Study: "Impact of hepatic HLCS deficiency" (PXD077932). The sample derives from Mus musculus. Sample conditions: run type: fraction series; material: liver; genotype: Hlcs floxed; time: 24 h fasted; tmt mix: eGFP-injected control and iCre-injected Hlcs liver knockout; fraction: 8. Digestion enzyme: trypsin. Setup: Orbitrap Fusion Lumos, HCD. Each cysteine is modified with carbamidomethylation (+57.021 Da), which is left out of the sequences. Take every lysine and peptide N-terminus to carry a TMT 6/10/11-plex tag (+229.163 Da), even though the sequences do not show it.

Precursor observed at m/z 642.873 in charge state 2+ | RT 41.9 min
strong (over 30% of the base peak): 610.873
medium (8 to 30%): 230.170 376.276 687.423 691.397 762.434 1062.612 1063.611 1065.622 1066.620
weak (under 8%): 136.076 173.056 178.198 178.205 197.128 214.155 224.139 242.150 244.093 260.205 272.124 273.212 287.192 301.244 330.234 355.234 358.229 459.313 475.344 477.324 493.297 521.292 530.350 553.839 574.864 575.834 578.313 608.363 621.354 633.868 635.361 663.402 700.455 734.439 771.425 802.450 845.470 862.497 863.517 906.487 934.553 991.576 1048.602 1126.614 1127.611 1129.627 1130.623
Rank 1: GAYGLAM(ox)K
Conf.: 99%
Molecular formula: C52[13C]8H99N11[15N]2O15S
Explained intensity: 62%
Backbone bonds with an ion: 7 of 7
Order not fixed by the main ion series: none
Labelled peaks:
ion	m/z
immonium Y	136.076
intact tag	230.170
b1	287.192
a2	330.234
b2	358.229
y1	376.276
y2-CH4SO	459.313
a3	493.297
b3	521.292
y3-CH4SO	530.350
b4	578.313
parent-CH4SO^2	610.873
parent-H2O^2	633.868
a5	663.402
b5	691.397
y5-CH4SO	700.455
a6	734.439
b6	762.434
b7-CH4SO	845.470
y6-CH4SO	863.517
y7-CH4SO	934.553